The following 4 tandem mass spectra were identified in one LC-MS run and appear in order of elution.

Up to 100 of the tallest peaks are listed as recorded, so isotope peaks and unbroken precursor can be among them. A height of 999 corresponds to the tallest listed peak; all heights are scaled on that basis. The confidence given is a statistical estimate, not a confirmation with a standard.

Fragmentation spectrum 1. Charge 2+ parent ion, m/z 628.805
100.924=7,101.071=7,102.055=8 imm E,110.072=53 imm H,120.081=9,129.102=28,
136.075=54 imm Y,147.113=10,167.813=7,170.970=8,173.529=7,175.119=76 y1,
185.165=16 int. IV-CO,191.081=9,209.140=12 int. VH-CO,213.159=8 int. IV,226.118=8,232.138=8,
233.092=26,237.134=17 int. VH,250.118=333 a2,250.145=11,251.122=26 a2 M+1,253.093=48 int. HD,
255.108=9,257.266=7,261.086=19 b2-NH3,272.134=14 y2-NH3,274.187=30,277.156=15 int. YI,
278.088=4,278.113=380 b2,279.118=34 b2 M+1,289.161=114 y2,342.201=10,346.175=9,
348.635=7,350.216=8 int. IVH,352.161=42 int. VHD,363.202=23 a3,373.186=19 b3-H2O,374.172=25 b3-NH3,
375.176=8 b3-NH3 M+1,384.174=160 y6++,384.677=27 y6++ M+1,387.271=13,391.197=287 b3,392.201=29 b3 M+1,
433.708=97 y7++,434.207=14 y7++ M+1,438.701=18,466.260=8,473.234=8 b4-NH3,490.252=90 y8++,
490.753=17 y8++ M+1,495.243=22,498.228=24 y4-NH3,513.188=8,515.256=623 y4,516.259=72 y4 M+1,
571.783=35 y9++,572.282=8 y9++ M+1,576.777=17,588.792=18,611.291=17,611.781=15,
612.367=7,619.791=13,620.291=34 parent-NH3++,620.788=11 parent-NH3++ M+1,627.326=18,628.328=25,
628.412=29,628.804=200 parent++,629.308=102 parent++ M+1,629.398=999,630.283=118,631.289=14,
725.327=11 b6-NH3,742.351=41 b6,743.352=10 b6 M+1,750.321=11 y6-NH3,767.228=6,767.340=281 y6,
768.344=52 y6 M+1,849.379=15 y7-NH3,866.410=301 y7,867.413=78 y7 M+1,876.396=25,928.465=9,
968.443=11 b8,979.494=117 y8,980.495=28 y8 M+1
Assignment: NYIVHDPENR
Posterior probability: 99%
Mods: none; Order taken from the database: H5-D6, P7-E8

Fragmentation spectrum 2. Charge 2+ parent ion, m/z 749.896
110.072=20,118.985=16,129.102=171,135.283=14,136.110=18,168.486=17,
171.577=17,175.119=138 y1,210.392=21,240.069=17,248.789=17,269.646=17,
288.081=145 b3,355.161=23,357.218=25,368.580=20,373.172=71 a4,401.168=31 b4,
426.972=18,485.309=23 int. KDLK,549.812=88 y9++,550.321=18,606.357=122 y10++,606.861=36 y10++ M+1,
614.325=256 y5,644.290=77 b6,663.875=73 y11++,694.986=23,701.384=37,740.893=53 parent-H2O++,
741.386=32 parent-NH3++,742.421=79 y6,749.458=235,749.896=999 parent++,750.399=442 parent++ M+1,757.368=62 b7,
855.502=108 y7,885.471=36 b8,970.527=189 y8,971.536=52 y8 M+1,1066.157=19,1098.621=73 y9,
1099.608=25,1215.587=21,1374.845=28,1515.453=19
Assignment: GDDIKDLKPLNDR
Posterior probability: 99%
Mods: none; Order taken from the database: G1-D2, P9-D12

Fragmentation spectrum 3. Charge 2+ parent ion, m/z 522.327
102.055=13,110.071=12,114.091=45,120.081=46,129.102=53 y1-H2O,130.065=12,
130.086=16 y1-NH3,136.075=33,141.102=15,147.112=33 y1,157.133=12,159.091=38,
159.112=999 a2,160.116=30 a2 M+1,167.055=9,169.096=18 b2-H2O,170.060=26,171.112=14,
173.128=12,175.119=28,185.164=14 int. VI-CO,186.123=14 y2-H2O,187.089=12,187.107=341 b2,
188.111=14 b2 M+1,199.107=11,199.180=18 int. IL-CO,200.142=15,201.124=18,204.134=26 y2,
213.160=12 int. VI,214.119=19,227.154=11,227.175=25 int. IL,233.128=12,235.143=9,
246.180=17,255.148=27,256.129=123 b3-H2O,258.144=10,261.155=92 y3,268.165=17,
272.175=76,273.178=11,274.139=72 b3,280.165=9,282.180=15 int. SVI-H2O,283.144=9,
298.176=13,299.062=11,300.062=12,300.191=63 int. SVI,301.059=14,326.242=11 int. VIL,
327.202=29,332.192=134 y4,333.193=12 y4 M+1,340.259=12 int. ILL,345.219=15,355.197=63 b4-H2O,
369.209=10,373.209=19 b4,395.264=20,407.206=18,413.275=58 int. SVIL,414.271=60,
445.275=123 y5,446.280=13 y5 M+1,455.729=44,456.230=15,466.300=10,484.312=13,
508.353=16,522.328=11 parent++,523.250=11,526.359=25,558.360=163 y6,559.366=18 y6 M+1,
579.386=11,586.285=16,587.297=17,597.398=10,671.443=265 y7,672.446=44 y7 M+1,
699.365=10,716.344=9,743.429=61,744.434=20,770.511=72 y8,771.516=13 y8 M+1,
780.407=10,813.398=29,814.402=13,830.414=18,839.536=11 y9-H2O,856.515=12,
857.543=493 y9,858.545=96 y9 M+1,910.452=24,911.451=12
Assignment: SVSVILLAGGK
Posterior probability: 99%
Mods: none; Order taken from the database: S1-V2

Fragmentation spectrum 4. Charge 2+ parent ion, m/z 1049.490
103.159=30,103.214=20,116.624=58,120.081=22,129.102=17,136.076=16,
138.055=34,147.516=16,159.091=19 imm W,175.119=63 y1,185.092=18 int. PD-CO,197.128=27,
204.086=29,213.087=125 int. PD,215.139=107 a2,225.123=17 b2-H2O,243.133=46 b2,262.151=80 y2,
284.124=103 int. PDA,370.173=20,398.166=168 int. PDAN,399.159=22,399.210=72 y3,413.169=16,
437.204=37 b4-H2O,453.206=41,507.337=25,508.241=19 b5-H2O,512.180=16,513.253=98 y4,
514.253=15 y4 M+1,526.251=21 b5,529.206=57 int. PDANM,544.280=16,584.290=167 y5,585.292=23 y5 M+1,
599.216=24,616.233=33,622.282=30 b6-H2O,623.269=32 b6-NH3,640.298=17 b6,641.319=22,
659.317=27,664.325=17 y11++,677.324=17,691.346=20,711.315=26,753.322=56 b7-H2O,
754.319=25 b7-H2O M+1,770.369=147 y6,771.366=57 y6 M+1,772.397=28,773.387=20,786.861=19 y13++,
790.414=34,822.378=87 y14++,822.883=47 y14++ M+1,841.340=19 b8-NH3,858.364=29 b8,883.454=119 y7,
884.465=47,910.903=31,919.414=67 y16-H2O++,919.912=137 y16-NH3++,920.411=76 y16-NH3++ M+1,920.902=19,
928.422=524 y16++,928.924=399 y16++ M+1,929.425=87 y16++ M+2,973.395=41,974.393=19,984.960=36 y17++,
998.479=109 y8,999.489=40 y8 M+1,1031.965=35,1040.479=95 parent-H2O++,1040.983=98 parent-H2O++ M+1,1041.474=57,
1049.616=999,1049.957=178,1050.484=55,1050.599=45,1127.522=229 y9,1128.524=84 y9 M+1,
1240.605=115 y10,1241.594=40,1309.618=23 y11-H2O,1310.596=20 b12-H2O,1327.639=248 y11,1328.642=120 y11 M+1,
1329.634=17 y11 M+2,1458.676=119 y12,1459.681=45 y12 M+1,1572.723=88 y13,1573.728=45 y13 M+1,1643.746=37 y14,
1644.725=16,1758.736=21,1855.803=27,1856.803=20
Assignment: ELPDANMSIEDLWANHSR
Posterior probability: 99%
Mods: none; Order taken from the database: P3-D4

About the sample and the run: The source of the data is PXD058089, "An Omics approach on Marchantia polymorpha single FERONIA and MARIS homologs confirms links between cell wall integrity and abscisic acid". The biological source of the sample is Marchantia polymorpha. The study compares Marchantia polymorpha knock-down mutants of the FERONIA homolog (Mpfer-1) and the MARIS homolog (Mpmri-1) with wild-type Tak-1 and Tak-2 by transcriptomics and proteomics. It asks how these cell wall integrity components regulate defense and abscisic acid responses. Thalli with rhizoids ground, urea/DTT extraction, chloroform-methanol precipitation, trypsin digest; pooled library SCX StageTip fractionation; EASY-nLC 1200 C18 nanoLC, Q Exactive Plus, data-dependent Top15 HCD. Experimental condition: run type: fraction series; material: thallus with rhizoids; pooled conditions: Tak-1, Tak-2, Mpfer-1, Mpmri-1; extract: strong cation exchange fractionation; fraction: SCX fraction 8. The sample was digested using trypsin. These are HCD spectra acquired on Q Exactive Plus.